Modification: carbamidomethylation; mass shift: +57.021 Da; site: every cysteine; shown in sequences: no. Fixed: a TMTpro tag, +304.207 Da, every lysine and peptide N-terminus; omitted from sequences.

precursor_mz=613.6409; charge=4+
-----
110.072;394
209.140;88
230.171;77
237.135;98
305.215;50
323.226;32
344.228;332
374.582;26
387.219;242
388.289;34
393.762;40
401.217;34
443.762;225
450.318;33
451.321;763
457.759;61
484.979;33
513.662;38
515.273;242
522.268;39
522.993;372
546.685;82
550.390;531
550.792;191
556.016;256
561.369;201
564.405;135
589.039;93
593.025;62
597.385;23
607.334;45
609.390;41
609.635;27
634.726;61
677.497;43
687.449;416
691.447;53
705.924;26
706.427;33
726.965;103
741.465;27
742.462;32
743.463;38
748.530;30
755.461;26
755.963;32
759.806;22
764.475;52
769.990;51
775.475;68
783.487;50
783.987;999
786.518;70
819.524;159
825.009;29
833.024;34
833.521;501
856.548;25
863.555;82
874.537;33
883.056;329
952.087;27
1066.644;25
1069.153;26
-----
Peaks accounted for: 451.321 y1, 550.390 y2, 687.449 y3, 344.228 y3++, 786.518 y4, 393.762 y4++, 561.369 b4++, 374.582 b4+++, 691.447 b6++, 726.965 b7++, 484.979 b7+++, 783.987 b8++, 522.993 b8+++, 833.521 b9++, 556.016 b9+++, 883.056 b10++, 589.039 b10+++, 634.726 b11+++, 775.475 b8-NH3++, 825.009 b9-NH3++, 874.537 b10-NH3++, 609.390 prec-NH3++++, 209.140 int. VH-CO, 237.135 int. VH, 110.072 immonium H, 305.215 cleaved tag, 609.635 prec-NH3++++ M+1
Rank 1: RKLDLFANVVHVK
Assignment confidence: 99%
Mods: only the fixed ones | Chemical formula: C95[13C]21H194N24[15N]6O26 | Calculated monoisotopic mass: 2450.5307 Da | Error: +1.5 ppm | Intensity explained: 71% | Bonds covered: 8 of 12 | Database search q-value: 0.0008 | Source protein: Isocitrate dehydrogenase [NAD] subunit, mitochondrial (Idh3b, Q91VA7) | Position in protein: 133-145 | Neutral mass: 2450.534 Da

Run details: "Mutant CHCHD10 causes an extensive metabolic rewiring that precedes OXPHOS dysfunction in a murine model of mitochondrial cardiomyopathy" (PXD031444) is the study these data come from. The sample was obtained from Mus musculus. Sample details: material: heart. enzyme=trypsin. The instrument in this experiment was Orbitrap Fusion Lumos; ions were fragmented by HCD.